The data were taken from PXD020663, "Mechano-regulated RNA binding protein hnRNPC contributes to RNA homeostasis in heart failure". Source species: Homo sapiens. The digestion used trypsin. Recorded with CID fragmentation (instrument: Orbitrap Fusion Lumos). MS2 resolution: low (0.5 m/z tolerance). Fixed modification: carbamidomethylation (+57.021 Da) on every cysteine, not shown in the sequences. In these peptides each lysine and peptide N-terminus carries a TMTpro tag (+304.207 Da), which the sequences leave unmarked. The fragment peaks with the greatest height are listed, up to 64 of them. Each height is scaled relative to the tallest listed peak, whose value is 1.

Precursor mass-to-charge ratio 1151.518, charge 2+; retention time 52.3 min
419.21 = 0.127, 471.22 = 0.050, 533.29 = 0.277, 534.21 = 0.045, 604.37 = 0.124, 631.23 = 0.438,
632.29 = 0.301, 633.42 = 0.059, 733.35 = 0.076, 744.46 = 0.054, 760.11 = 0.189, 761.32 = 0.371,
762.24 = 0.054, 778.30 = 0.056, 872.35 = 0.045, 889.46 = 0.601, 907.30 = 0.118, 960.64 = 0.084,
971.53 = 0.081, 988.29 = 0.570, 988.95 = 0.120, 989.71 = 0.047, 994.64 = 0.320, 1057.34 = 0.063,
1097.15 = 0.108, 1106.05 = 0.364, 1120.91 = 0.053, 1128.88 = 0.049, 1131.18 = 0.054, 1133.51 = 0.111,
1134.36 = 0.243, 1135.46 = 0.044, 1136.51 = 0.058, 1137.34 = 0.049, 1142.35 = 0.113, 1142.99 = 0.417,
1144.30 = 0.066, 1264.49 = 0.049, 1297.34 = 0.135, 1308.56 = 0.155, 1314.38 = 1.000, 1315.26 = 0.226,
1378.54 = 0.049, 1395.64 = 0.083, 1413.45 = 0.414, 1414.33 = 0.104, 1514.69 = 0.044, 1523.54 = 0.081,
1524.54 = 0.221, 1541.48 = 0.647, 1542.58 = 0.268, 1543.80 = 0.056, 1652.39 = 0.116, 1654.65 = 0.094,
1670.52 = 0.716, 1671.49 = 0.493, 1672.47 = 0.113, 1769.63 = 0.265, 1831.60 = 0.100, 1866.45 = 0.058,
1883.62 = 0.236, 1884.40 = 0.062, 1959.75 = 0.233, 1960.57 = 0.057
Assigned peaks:
  471.22 y4
  631.23 y5
  760.11 y6
  907.30 y7
  994.64 y8
  1314.38 y10
  1413.45 y11
  1541.48 y12
  1670.52 y13
  1769.63 y14
  1883.62 y15
  419.21 b1
  533.29 b2
  761.32 b4
  889.46 b5
  988.29 b6
  1308.56 b8
  1395.64 b9
  1831.60 b12
  1959.75 b13
  1136.51 y9-H2O
  1297.34 y10-NH3
  1523.54 y12-H2O
  744.46 b4-NH3
  872.35 b5-NH3
  971.53 b6-NH3
  1378.54 b9-NH3
  1654.65 b11-NH3
  604.37 a3
  733.35 a4
  1514.69 a10
  1524.54 b10-H2O or y12-NH3
  1142.35 parent-H2O++
  534.21 b2 isotope
  762.24 b4 isotope
  1315.26 y10 isotope
  1414.33 y11 isotope
  1671.49 y13 isotope
  1960.57 b13 isotope
Putative peptide: NNVEQVCCSFECQPAR 99%
Modified residues: only the fixed ones; Molecular formula: C87[13C]7H149N27[15N]2O32S3; Calculated monoisotopic mass: 2301.0261 Da; Source protein: Collagen alpha-1(VI) chain (COL6A1, P12109); Protein's organism: Homo sapiens; Neutral mass: 2301.021 Da; Order not shown by the fragments: P14-R16